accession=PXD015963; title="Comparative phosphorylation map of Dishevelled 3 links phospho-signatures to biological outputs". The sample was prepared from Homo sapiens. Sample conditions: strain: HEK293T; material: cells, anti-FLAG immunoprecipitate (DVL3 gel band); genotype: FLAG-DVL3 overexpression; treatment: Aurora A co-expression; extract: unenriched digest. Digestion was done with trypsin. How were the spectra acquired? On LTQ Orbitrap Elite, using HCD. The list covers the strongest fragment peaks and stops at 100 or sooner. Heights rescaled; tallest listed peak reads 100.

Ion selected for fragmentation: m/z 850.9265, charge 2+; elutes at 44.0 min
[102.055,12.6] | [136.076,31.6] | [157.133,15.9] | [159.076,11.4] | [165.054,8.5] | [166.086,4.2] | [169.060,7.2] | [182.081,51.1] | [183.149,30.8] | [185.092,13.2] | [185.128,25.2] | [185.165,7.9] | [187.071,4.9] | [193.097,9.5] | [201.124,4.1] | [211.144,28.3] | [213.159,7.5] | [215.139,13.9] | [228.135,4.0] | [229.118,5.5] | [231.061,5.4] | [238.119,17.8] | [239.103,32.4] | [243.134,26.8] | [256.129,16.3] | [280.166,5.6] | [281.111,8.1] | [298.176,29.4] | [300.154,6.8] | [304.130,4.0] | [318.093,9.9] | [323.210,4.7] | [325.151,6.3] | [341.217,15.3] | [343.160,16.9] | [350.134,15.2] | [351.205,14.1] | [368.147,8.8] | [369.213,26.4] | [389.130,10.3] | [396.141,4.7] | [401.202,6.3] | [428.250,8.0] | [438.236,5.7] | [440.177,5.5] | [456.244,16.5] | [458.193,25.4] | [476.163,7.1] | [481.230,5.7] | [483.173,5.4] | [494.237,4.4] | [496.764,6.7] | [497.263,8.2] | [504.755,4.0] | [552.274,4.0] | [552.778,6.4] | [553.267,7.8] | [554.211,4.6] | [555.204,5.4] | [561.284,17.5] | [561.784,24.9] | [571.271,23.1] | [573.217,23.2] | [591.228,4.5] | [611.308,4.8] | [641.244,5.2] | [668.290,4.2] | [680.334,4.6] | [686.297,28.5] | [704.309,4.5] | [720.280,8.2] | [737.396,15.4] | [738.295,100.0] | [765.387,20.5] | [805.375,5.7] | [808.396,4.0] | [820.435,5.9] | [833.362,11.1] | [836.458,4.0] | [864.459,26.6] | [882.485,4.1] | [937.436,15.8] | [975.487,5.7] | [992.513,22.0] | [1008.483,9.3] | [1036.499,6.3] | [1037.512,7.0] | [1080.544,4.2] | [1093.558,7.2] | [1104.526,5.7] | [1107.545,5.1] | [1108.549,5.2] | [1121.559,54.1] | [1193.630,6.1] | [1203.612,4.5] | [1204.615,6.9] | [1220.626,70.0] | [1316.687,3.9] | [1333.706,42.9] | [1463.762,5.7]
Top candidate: LASELNHVQEVLEGY
How sure: 99%
Mods: none | Calculated mass: 1699.8417 Da | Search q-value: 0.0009 | Peptide ends: one end was not made by the enzyme
Ions assigned: 102.055 (imm E), 136.076 (imm Y), 157.133 (a2), 182.081 (y1), 185.128 (b2), 239.103 (y2), 300.154 (int(LEG)), 350.134 (y3-H2O), 368.147 (y3), 401.202 (b4), 456.244 (int(VQEV)), 481.230 (y4), 494.237 (int(ELNH)), 496.764 (b9²⁺), 497.263 (b9²⁺ M+1), 552.274 (b10-H2O²⁺), 561.284 (b10²⁺), 611.308 (b6-NH3), 737.396 (a7), 765.387 (b7), 836.458 (a8), 864.459 (b8), 975.487 (b9-NH3), 992.513 (b9), 1093.558 (a10), 1104.526 (b10-NH3), 1121.559 (b10), 1220.626 (b11), 1316.687 (b12-NH3), 1333.706 (b12)